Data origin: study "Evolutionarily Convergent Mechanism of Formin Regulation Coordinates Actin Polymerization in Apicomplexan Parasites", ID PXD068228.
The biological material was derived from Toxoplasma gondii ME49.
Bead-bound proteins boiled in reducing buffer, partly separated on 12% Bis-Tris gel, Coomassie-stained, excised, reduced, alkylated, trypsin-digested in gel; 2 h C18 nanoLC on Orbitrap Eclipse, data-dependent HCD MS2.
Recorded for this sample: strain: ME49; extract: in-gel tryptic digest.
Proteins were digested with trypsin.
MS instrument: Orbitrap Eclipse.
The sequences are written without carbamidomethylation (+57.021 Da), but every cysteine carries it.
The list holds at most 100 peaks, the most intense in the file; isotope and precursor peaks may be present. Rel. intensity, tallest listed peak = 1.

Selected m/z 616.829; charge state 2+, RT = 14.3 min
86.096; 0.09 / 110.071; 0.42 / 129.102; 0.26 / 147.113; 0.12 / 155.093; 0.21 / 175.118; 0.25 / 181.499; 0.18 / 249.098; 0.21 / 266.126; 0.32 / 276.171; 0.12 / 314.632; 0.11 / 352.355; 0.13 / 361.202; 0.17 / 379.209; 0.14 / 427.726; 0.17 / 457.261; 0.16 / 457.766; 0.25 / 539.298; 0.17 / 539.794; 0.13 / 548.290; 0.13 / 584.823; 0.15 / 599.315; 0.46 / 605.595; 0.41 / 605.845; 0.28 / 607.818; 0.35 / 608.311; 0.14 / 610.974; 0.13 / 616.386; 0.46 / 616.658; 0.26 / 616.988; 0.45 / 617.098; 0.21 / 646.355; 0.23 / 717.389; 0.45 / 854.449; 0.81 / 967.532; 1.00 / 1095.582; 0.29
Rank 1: HQLHAGTALER
Certainty: confident, 99%
Mods: none
Theoretical neutral mass: 1231.6422 Da
From protein: Coatomer subunit delta (TGME49_221522, S8F7Y2)
Residues: 277-287
Peaks accounted for: {"175.118": "y(1)", "646.355": "y(6)", "717.389": "y(7)", "854.449": "y(8)", "427.726": "y(8)++", "967.532": "y(9)", "1095.582": "y(10)", "548.290": "y(10)++", "266.126": "b(2)", "379.209": "b(3)", "539.298": "y(10)-H2O++", "249.098": "b(2)-NH3", "361.202": "b(3)-H2O", "607.818": "precursor-H2O++", "608.311": "precursor-NH3++", "86.096": "Imm-L/I", "110.071": "Imm-H"}